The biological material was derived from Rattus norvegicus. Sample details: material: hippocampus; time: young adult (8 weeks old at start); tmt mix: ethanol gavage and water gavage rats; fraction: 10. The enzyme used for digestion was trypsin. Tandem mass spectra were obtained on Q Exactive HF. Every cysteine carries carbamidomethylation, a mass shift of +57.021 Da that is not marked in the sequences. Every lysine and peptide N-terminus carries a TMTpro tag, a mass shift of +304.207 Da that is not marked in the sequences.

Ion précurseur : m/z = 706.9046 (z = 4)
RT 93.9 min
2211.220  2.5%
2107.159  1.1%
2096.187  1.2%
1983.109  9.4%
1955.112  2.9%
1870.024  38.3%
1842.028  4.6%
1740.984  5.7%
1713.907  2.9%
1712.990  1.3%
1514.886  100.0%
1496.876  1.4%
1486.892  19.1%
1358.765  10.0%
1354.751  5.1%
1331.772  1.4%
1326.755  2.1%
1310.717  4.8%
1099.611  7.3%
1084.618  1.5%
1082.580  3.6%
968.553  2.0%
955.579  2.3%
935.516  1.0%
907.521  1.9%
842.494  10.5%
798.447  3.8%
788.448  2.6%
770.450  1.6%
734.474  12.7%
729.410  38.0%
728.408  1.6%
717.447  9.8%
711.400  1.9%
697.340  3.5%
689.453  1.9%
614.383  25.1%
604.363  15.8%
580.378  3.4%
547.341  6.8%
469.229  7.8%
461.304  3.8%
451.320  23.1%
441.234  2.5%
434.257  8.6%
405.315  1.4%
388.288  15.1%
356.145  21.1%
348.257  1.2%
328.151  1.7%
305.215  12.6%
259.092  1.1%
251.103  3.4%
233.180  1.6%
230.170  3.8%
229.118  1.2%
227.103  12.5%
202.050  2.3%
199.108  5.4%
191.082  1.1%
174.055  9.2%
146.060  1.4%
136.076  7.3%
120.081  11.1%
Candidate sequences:
- EIGLW[Dioxidation]FKPEELIDYK (prob. 90%)
Modifications: dioxidation on W5; Molecular formula: C115[13C]21H209N21[15N]6O36; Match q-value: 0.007; Measured neutral mass: 2823.589 Da
Peak assignments: immonium F = 120.08, immonium Y = 136.08, PE-CO internal = 199.11, PE internal = 227.10, ID internal = 229.12, EE internal = 259.09, intact tag = 305.22, PEE internal = 356.15, b1 = 434.26, y1 = 451.32, PEEL internal = 469.23, b2 = 547.34, FK internal = 580.38, b3 = 604.36, y2 = 614.38, a4 = 689.45, PEELID internal = 697.34, y3-H2O = 711.40, b4 = 717.45, y3 = 729.41, KPEE internal = 788.45, W[Dioxidation]FK internal = 798.45, y4 = 842.49, a5 = 907.52, b5 = 935.52, y5 = 955.58, b6 = 1082.58, y6 = 1084.62, y8 = 1310.72, a7 = 1486.89, b7-H2O = 1496.88, b7 = 1514.89, a9 = 1712.99, b9 = 1740.98, a10 = 1842.03, b10 = 1870.02, a11 = 1955.11, b11 = 1983.11, b12 = 2096.19, b13 = 2211.22